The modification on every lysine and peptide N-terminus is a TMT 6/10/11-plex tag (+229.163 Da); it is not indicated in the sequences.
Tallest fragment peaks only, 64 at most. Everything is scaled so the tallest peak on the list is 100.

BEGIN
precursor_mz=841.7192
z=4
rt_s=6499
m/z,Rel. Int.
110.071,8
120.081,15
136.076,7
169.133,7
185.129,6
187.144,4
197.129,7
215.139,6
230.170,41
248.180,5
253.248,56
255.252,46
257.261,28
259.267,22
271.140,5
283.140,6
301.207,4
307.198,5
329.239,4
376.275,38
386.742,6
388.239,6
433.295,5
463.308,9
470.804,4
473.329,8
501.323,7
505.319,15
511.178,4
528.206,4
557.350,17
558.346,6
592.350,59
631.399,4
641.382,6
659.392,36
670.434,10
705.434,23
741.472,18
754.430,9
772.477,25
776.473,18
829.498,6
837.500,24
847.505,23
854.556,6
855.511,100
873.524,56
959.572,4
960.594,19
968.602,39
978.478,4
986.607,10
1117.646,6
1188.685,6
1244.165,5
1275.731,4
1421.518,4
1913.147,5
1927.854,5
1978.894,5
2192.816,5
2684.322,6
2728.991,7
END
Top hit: ASLGTLTIMASGTNDALTSVGNVLAALSEK
Conf.: almost certain
Mods: only the fixed ones | Elemental formula: C139[13C]8H253N35[15N]2O49S | Precursor error: +3.1 ppm | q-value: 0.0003 | Organism: Pisum sativum | Precursor neutral mass: 3362.848 Da | Residues the ladder does not order: S11-V23
Assignments: int. AL at 185.129; int. TL-CO at 187.144; int. TL-H2O at 197.129; int. TL at 215.139; intact tag at 230.170; int. VGN at 271.140; b1 at 301.207; y1 at 376.275; b2 at 388.239; a3 at 473.329; b3 at 501.323; y2 at 505.319; b4 at 558.346; y3 at 592.350; a5 at 631.399; b5-H2O at 641.382; b5 at 659.392; y4 at 705.434; b6 at 772.477; y5 at 776.473; y6-H2O at 829.498; y6 at 847.505; b7-H2O at 855.511; b7 at 873.524; y7 at 960.594; b8-H2O at 968.602; b8 at 986.607; b9 at 1117.646; b10 at 1188.685

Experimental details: The sample was sourced from Lathyrus oleraceus subsp. oleraceus. Recorded for this sample: material: seed protein isolate. Proteins were digested with trypsin. For these measurements the instrument was Q Exactive.